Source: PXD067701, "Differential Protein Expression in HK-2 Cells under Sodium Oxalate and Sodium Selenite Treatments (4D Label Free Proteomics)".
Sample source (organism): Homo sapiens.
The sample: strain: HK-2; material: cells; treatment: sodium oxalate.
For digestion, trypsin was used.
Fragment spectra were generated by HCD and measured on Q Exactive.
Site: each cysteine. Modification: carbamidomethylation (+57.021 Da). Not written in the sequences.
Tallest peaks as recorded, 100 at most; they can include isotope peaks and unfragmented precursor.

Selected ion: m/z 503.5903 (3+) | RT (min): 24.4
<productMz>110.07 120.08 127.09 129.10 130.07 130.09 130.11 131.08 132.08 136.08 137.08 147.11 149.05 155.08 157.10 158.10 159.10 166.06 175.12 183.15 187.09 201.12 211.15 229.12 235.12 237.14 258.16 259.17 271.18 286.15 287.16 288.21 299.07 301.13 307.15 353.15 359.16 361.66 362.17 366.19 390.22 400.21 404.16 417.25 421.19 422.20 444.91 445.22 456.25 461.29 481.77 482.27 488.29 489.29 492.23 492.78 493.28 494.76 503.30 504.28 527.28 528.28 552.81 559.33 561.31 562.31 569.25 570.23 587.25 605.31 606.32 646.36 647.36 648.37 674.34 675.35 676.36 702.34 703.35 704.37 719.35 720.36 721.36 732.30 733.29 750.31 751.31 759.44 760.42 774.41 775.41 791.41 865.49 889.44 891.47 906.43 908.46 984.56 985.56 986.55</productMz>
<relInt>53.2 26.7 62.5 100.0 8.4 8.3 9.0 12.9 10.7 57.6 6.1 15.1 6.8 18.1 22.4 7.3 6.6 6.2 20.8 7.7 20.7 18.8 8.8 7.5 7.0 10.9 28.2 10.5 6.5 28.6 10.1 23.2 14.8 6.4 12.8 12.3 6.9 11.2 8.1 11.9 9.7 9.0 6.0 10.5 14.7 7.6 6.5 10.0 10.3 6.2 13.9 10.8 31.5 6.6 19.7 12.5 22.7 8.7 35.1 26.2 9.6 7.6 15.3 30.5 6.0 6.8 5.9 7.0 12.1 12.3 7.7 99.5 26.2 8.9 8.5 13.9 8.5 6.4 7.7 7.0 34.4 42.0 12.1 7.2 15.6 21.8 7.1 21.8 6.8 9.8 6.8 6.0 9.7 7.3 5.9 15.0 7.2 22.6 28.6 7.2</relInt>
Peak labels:
- y1 +R, 175.12
- y2 +L, 288.21
- y3 +E, 417.25
- y4 +A, 488.29
- y5 +A, 559.33
- y6 +S, 646.36
- y7 +I, 759.44
- b3 +DKD, 359.16
- b6 +GNG, 587.25
- b7 +Y, 750.31
- y2-NH3, 271.18
- b6-H2O, 569.25
- b6-NH3, 570.23
- b7-H2O, 732.30
- b7-NH3, 733.29
- Imm-Y, 136.08
- Imm-Y 13C, 137.08
- y4 13C, 489.29
- b7 13C, 751.31
Ranked matches: {"DKDGNGYISAAELR": "near certain"}
Modifications: none
Formula: C63H101N19O24
Error: +14.8 ppm
Share of listed intensity explained: 25%
Bonds covered: 9 of 13
Organism: Homo sapiens
Neutral mass: 1507.749 Da
Specificity: one end was not made by the enzyme
Order taken from the database: D1-D3, G4-G6